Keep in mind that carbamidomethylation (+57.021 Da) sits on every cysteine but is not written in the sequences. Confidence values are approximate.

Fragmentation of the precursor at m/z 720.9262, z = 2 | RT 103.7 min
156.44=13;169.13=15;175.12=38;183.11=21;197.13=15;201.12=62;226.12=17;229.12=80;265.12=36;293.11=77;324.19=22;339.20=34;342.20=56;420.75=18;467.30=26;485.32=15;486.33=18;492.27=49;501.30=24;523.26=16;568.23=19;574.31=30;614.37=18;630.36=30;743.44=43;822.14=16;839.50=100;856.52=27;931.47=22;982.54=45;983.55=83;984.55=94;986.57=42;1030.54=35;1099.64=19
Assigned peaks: 501.30 y4, 839.50 y7, 986.57 y8, 1099.64 y9, 229.12 b2, 342.20 b3, 324.19 b3-H2O, 201.12 a2, 339.20 int(PQL), 467.30 int(PQLK)
Peptide call: EVILFPQLKPEK (prob. 0.90)
Mods: none; Monoisotopic mass: 1439.8388 Da; Bond coverage: 5 of 11; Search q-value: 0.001; Protein: Lysine--tRNA ligase (lysS, O67258); Precursor neutral mass: 1439.838 Da

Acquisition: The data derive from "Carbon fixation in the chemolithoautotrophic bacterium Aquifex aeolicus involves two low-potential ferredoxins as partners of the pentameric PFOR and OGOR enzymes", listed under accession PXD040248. Organism: Aquifex aeolicus. Sample conditions: strain: VF5; material: cells; medium: SME mineral medium with H2/CO2 and thiosulfate; time: late exponential phase; extract: soluble fraction. enzyme=trypsin. MS/MS on Q Exactive, fragmentation by HCD.